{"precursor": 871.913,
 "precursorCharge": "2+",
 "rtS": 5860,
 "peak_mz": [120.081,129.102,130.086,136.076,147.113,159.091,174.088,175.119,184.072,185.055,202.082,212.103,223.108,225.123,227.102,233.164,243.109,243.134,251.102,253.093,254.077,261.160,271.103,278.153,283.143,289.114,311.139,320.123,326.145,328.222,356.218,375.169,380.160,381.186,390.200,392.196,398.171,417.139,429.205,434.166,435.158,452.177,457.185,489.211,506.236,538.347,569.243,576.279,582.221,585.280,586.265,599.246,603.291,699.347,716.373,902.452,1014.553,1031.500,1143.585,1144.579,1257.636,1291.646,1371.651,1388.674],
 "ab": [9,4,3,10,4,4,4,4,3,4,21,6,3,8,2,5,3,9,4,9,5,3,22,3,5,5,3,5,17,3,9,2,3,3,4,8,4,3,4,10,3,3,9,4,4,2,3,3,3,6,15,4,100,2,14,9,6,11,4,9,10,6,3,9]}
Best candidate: NSSYFIEWIPNNMK
How sure: high
Matched intensity: 80%
Bonds covered: 12 of 13
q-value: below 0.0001
Protein: Tubulin beta chain (PANT1444_LOCUS3371, A0A7S0E3J5)
Species: Phaeocystis antarctica
Measured neutral mass: 1741.811 Da
Assigned peaks: 147.113 y1, 278.153 y2, 392.196 y3, 506.236 y4, 603.291 y5, 716.373 y6, 902.452 y7, 1031.500 y8, 1144.579 y9, 1291.646 y10, 202.082 b2, 289.114 b3, 452.177 b4, 599.246 b5, 129.102 y1-H2O, 130.086 y1-NH3, 375.169 y3-NH3, 489.211 y4-NH3, 586.265 y5-NH3, 699.347 y6-NH3, 184.072 b2-H2O, 185.055 b2-NH3, 271.103 b3-H2O, 434.166 b4-H2O, 582.221 b5-NH3, 174.088 a2, 212.103 PN internal, 223.108 SY-CO internal, 225.123 IE-H2O internal, 233.164 FI-CO internal, 243.134 IE internal, 251.102 SY internal, 261.160 FI internal, 283.143 YF-CO internal, 311.139 YF internal, 326.145 PNN internal, 380.160 SYF-H2O internal, 390.200 FIE internal, 398.171 SYF internal, 457.185 PNNM internal, 576.279 FIEW internal, 120.081 immonium F, 136.076 immonium Y, 159.091 immonium W

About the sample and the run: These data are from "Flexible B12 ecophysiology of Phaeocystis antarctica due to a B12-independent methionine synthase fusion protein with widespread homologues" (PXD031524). The sample derives from Phaeocystis antarctica. Peptides were generated by digestion with trypsin. Acquired on Q Exactive.